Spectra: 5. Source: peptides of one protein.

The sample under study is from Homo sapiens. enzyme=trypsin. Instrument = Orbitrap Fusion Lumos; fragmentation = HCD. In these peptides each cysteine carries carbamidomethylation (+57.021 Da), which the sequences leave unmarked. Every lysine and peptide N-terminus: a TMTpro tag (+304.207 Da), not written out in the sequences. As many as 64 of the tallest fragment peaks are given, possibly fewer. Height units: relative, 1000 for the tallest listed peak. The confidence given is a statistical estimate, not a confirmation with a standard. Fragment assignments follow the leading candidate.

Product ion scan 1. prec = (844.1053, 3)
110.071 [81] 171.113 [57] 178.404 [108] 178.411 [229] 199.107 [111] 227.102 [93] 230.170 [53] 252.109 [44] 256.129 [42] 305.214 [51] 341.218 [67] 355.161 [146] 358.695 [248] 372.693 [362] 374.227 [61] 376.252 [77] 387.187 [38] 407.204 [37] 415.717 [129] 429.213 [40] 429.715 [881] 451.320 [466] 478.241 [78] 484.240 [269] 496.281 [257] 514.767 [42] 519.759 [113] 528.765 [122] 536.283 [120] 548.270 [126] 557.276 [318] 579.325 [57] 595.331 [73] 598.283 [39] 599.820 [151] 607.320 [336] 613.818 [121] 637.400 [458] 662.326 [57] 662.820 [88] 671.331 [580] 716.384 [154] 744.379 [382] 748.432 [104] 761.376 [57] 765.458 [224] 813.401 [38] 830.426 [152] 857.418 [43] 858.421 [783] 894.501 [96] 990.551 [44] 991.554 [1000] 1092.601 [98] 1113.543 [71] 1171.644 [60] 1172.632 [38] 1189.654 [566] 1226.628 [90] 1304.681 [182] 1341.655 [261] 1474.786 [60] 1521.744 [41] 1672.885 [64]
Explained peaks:
991.55 → y(5)
429.72 → b(5)++
858.42 → b(5)
671.33 → b(10)++
1189.65 → y(7)
451.32 → y(1)
637.40 → y(2)
744.38 → b(4)
372.69 → b(4)++
607.32 → b(3)
557.28 → b(8)++
484.24 → int. PTGID
1341.66 → b(10)
496.28 → y(5)++
765.46 → y(3)
1304.68 → y(8)
716.38 → a(4)
830.43 → a(5)
355.16 → int. PEQ
548.27 → b(8)-H2O++
528.77 → b(7)++
613.82 → b(9)++
536.28 → b(2)
519.76 → b(7)-H2O++
199.11 → int. PT
748.43 → y(3)-NH3
1092.60 → y(6)
894.50 → y(4)
227.10 → int. PE
1226.63 → b(9)
662.82 → b(10)-NH3++
110.07 → imm H
478.24 → b(6)++
376.25 → b(1)
595.33 → y(7)++
1113.54 → b(8)
1672.89 → y(12)
1474.79 → y(10)
1171.64 → y(7)-H2O
171.11 → int. GI
579.33 → a(3)
662.33 → b(10)-H2O++
761.38 → b(12)-H2O++
305.21 → intact tag
252.11 → int. HN
256.13 → int. PTG
1521.74 → b(12)-H2O
1172.63 → y(7)-NH3
387.19 → int. TGID
Peptide matches: {"ACAHNPTGIDPTPEQWK": "99%"}

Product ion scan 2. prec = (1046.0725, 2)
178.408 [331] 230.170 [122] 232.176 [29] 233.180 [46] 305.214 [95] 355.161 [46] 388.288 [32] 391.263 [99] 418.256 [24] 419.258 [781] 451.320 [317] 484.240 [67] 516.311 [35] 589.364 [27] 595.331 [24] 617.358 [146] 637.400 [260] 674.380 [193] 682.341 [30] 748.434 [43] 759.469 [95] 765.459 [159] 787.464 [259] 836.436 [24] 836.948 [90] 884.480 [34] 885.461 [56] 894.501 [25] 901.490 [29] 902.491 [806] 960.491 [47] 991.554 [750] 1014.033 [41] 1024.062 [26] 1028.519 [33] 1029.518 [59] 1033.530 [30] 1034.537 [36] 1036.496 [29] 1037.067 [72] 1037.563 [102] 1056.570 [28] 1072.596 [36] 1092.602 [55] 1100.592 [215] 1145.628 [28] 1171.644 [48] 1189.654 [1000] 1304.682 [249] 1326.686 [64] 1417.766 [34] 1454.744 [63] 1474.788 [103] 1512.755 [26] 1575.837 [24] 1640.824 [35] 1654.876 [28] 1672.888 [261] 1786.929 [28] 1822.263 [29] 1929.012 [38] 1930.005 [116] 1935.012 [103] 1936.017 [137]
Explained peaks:
1189.65 → y(7)
902.49 → b(6)
419.26 → b(1)
991.55 → y(5)
451.32 → y(1)
1672.89 → y(12)
637.40 → y(2)
787.46 → b(5)
1304.68 → y(8)
1100.59 → b(8)
674.38 → b(4)
765.46 → y(3)
617.36 → b(3)
1474.79 → y(10)
1037.56 → precursor-NH3++
391.26 → a(1)
305.21 → intact tag
759.47 → a(5)
836.95 → y(12)++
1037.07 → precursor-H2O++
484.24 → int. PTGID
1326.69 → b(10)
1454.74 → b(11)
885.46 → b(6)-NH3
1092.60 → y(6)
1171.64 → y(7)-H2O
355.16 → int. PEQ
748.43 → y(3)-NH3
1072.60 → a(8)
1640.82 → b(12)
516.31 → b(2)
884.48 → b(6)-H2O
1417.77 → y(9)
1654.88 → y(12)-H2O
589.36 → a(3)
894.50 → y(4)
595.33 → y(7)++
1575.84 → y(11)
Peptide matches: {"NPTGIDPTPEQWK": "99%"}

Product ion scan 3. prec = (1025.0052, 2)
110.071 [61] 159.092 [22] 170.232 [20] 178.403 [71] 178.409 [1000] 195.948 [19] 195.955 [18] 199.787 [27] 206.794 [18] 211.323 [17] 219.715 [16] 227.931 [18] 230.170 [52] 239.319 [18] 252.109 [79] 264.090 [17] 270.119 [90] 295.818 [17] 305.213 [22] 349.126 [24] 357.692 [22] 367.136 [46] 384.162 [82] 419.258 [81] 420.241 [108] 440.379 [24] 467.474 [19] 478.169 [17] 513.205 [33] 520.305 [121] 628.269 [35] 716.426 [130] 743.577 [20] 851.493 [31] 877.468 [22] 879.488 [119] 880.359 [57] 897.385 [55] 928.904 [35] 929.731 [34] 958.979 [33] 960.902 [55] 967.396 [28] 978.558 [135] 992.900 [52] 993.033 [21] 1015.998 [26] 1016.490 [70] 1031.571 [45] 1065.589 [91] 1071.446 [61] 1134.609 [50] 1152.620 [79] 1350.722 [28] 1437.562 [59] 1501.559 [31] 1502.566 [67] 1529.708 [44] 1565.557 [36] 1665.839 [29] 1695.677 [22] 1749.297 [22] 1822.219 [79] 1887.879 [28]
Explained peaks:
978.56 → b(6)
716.43 → b(4)
520.31 → b(2)
879.49 → b(5)
1065.59 → b(7)
270.12 → y(2)
384.16 → y(3)
419.26 → b(1)
1152.62 → b(8)
252.11 → y(2)-H2O
1016.49 → precursor-NH3++
110.07 → imm H
1071.45 → y(9)
880.36 → y(7)-NH3
897.39 → y(7)
1134.61 → b(8)-H2O
367.14 → y(3)-NH3
1529.71 → y(13)
628.27 → int. PTWEN
958.98 → b(14)++
513.21 → y(4)
851.49 → a(5)
1665.84 → b(12)
1350.72 → b(10)
967.40 → y(8)-NH3
1016.00 → precursor-H2O++
159.09 → imm W
305.21 → intact tag
Peptide matches: {"NTPVYVSSPTWENHN": "99%"}

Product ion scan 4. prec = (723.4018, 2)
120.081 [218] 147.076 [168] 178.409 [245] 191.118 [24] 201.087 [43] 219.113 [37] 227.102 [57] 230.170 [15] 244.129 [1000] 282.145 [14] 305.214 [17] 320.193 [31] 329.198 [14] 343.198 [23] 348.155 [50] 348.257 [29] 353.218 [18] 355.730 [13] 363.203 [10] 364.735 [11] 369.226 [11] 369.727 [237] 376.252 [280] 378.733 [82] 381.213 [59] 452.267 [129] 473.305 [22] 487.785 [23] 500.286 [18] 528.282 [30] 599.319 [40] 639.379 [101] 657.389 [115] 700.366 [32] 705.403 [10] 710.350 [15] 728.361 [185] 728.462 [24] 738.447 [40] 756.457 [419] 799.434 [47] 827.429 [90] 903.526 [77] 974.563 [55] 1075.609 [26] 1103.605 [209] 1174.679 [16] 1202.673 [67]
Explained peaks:
244.13 → y(2)
756.46 → b(5)
376.25 → b(1)
120.08 → imm F
1103.61 → b(8)
147.08 → y(1)
657.39 → b(4)
639.38 → b(4)-H2O
903.53 → b(6)
1202.67 → b(9)
381.21 → int. PPSV
227.10 → y(2)-NH3
974.56 → b(7)
348.16 → int. FAE
201.09 → int. AE
738.45 → b(5)-H2O
599.32 → int. PPSVFA
219.11 → int. FA
528.28 → int. PPSVF
348.26 → a(1)
1075.61 → a(8)
191.12 → int. FA-CO
728.46 → a(5)
343.20 → y(3)
473.31 → b(2)
305.21 → intact tag
1174.68 → a(9)
282.15 → int. PPS
Peptide matches: {"APPSVFAEVPQ": "99%"}

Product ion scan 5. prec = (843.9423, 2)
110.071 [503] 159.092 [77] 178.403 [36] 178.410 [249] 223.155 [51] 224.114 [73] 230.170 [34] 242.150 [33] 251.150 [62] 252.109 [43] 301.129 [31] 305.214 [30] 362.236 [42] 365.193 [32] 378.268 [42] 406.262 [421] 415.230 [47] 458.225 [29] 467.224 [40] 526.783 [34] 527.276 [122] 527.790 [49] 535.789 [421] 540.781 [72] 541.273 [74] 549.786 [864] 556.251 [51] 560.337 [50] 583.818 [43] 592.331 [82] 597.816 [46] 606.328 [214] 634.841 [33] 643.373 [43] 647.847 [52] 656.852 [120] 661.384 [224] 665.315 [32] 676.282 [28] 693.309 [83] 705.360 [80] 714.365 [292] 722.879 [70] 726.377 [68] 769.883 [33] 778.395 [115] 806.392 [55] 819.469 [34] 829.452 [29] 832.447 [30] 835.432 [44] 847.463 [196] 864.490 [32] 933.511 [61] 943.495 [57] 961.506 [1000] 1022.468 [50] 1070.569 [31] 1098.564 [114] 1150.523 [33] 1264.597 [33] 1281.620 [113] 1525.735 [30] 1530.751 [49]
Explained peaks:
961.51 → b(6)
549.79 → b(7)++
110.07 → imm H
406.26 → b(1)
714.37 → b(10)++
661.38 → b(4)
606.33 → b(8)++
847.46 → b(5)
656.85 → b(9)++
778.40 → b(11)++
1098.56 → b(7)
1281.62 → y(11)
693.31 → int. PGTWNH
705.36 → b(10)-H2O++
159.09 → imm W
541.27 → b(7)-NH3++
224.11 → int. NH-CO
540.78 → b(7)-H2O++
726.38 → y(6)
251.15 → int. HI
933.51 → a(6)
943.50 → b(6)-H2O
647.85 → b(9)-H2O++
223.16 → int. HI-CO
556.25 → int. PGTWN
560.34 → b(3)
597.82 → b(8)-NH3++
835.43 → precursor-NH3++
252.11 → int. NH
643.37 → b(4)-H2O
378.27 → a(1)
467.22 → int. HITD
819.47 → a(5)
1264.60 → y(11)-NH3
242.15 → y(2)-H2O
769.88 → b(11)-NH3++
365.19 → int. NHI
301.13 → int. WN
1070.57 → a(7)
305.21 → intact tag
458.23 → y(4)-H2O
829.45 → b(5)-H2O
Peptide matches: {"TPGTWNHITDQI": "99%"}

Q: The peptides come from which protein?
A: Aspartate aminotransferase, cytoplasmic (GOT1, P17174).

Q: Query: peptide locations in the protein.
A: APPSVFAEVPQ (2-12), NTPVYVSSPTWENHN (131-145), ACAHNPTGIDPTPEQWK (191-207), NPTGIDPTPEQWK (195-207), TPGTWNHITDQI (347-358).

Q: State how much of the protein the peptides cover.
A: covered=55; length=413 residues; coverage=13%